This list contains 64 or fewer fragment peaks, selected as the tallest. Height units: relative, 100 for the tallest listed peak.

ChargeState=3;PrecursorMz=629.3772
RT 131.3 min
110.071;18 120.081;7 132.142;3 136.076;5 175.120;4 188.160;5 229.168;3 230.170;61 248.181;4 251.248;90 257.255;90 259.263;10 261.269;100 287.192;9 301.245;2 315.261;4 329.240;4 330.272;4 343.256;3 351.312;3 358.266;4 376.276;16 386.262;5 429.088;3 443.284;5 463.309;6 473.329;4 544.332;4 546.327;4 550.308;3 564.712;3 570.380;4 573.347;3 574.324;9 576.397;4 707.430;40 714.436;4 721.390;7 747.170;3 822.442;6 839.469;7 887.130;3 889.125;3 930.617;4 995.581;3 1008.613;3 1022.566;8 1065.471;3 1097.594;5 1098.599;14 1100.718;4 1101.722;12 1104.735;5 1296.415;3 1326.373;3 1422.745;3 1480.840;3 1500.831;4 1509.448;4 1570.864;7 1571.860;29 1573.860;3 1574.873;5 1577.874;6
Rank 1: [+229.1629]-GVGMFTK[+229.1629]PFSK[+229.1629]
Est. probability: 99%
Could also be: none
Molecular formula: C80[13C]12H147N16[15N]3O20S
Calculated monoisotopic mass: 1885.1104 Da
Precursor error: -0.3 ppm
Cleavages seen: 9 of 10
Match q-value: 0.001
Protein: DEP domain-containing protein (MGAL_10B033962, A0A8B6E0F9)
Position in protein: 387-397
Protein's organism: Mytilus galloprovincialis
Neutral mass: 1885.110 Da
Stretches of unproven order: P8-F9
Identified fragments: imm F at 120.08, whole tag at 230.17, b1 at 287.19, a2 at 358.27, y1 at 376.28, b2 at 386.26, b3 at 443.28, y2 at 463.31, a4 at 546.33, b4 at 574.32, y4 at 707.43, b5 at 721.39, b6 at 822.44

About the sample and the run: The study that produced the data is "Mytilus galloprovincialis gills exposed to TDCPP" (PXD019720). This sample is of Mytilus galloprovincialis origin. Sample details: run type: fraction series; material: gills; mixed conditions: control, solvent control (acetone) and TDCPP 10 µg/L at 7 and 28 days; extract: high pH reversed-phase peptide fraction; fraction: fraction 8. Digestion enzyme: trypsin. Spectrometer: LTQ Orbitrap Elite.